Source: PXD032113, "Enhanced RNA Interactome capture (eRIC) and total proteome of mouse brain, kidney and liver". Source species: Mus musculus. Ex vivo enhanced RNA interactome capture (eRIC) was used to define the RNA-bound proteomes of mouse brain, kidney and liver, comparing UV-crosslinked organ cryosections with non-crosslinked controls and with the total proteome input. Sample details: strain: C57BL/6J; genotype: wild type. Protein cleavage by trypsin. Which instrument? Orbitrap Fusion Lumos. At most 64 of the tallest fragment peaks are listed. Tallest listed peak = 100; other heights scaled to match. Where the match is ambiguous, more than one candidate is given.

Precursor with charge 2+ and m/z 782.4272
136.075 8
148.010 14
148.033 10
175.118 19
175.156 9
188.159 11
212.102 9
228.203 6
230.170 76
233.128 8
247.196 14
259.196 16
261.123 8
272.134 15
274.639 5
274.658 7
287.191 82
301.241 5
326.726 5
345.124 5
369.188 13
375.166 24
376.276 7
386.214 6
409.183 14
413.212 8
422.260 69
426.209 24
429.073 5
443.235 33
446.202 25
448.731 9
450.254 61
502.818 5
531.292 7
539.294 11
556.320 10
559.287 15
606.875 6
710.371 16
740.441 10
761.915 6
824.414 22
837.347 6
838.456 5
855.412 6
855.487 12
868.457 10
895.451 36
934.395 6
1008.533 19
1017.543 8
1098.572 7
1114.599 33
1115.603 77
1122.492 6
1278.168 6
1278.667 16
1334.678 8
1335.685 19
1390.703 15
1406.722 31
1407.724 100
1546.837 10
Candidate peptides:
1) [TMT6plex]-GYPYNALIGPNR [99%]
PTMs: a TMT 6/10/11-plex tag on the N-terminus; Precursor mass error: -0.6 ppm; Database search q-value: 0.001; Protein's organism: Mus musculus; Neutral mass: 1562.840 Da; Order not shown by the fragments: P10-N11
Fragment assignments: y1 at 175.118, y3 at 386.214, y4 at 443.235, y5 at 556.320, y7 at 740.441, y9 at 1017.543, y10 at 1114.599, b1 at 287.191, b2 at 450.254, b4 at 710.371, b5 at 824.414, b6 at 895.451, b7 at 1008.533, y2-17 at 272.134, y3-17 at 369.188, y4-17 at 426.209, y5-17 at 539.294, a1 at 259.196, a2 at 422.260, internal PN at 212.102, internal YP-28 at 233.128, internal YP at 261.123, internal PYN at 375.166, internal PYNA at 446.202, internal PYNAL at 559.287, Imm-Y at 136.075, tag ion at 230.170